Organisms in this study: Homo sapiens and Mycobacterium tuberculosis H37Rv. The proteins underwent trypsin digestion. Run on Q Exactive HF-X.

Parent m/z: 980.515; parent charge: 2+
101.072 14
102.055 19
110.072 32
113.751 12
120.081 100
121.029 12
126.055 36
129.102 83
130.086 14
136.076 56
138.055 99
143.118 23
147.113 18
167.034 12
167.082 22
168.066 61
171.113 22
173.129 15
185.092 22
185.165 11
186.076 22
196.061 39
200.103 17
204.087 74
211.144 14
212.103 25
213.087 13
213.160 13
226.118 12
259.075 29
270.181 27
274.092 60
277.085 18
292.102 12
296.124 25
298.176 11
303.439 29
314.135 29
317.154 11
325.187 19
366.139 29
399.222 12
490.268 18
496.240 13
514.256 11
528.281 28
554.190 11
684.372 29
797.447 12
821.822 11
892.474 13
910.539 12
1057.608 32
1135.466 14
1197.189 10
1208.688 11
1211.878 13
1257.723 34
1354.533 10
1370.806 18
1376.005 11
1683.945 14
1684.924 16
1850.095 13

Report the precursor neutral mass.
The expression (m/z − 1.00728) × 2 evaluates to 1959.015 Da.

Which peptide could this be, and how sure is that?
EM(ox)PSEISIFLLGVAYFK
ID confidence: secure, 99%

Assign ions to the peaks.
120.08 (Imm-F), 129.10 (y1-H2O), 136.08 (Imm-Y), 1257.72 (y11), 1057.61 (y9), 684.37 (y6), 259.08 (b2-H2O), 314.14 (internal-PSE), 528.28 (y4), 270.18 (internal-LGV), 296.12 (internal-PSE-H2O), 102.06 (a1), 147.11 (y1), 1370.81 (y12), 277.09 (b2), 1683.95 (y15), 130.09 (y1-NH3), 213.09 (b2-CH4SO), 910.54 (y8)

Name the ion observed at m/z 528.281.
The peak at m/z 528.281 comes from y4, that is, the last 4 residues (AYFK), charge 1+.

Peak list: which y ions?
y1, y4, y6, y8, y9, y11, y12 and y15.

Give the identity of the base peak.
Peak m/z 120.081 -> Imm-F: the immonium ion of phenylalanine.